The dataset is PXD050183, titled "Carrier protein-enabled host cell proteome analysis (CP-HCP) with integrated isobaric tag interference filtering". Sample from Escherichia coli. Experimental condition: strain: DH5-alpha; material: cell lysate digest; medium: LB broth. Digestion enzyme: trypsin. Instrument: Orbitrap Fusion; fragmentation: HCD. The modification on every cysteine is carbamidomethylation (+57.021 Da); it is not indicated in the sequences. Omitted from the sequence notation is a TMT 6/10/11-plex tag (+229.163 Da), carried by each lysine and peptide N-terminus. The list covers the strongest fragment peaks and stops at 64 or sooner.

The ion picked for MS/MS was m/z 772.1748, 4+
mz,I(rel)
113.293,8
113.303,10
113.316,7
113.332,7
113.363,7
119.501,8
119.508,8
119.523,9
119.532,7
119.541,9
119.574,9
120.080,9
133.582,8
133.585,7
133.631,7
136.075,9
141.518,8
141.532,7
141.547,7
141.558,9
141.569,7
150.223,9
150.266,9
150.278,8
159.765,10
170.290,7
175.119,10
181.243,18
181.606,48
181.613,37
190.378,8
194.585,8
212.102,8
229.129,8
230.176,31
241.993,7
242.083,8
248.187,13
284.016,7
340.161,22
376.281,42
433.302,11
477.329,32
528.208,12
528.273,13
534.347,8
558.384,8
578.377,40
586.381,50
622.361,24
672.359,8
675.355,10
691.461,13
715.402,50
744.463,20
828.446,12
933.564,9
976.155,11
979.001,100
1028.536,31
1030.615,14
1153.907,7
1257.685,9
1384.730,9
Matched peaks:
- 376.28: y(1) +K
- 477.33: y(2) +T
- 578.38: y(3) +T
- 691.46: y(4) +L
- 933.56: y(7) +GGQ
- 1030.62: y(8) +P
- 675.36: b(4)
- 622.36: b(7)++ +PNK
- 715.40: b(8)++ +W
- 828.45: b(10)++ +PE
- 979.00: b(12)++ +WD
- 1028.54: b(13)++ +V
- 340.16: int(PGGQ)
Peptide matches:
1) EQSTPNKWPEWDVPGGQLTTK (prob. 99%)
Molecular formula: C131[13C]12H220N31[15N]3O41
Share of listed intensity explained: 40%
Bonds covered: 11 of 20
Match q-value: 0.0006
Protein: Glucose-1-phosphatase (agp, P19926)
Location: 54-74
Precursor neutral mass: 3084.670 Da
Peptide ends: one end was not made by the enzyme
Residues the ladder does not order: E1-T4, P5-K7, P9-E10, W11-D12, G15-Q17